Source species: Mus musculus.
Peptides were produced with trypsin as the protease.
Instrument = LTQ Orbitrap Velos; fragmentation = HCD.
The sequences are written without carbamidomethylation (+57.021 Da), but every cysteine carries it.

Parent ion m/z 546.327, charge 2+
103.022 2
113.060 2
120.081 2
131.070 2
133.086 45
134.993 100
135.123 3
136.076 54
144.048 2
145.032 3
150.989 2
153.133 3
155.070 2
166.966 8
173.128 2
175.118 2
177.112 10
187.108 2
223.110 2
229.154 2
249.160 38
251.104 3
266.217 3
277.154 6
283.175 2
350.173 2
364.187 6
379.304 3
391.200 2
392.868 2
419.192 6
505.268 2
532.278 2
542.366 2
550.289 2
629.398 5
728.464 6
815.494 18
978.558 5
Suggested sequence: LYSVSYLLK[Label:13C(6)]
P(correct): 0.99
PTMs: a heavy SILAC label on K9
Explained intensity: 46%
Backbone bonds with an ion: 8 of 8
Protein match: Filamin-A (Flna, Q8BTM8)
Residues: 2613-2621
Protein's organism: Mus musculus
Ion assignments:
y1-H2O: 135.12
imm(Y): 136.08
y1: 153.13
int(SV): 187.11
int(YS-CO): 223.11
a2: 249.16
int(YS): 251.10
y2: 266.22
b2: 277.15
int(YSV): 350.17
b3: 364.19
y3: 379.30
b5-H2O: 532.28
y4: 542.37
b5: 550.29
y5: 629.40
y6: 728.46
y7: 815.49
y8: 978.56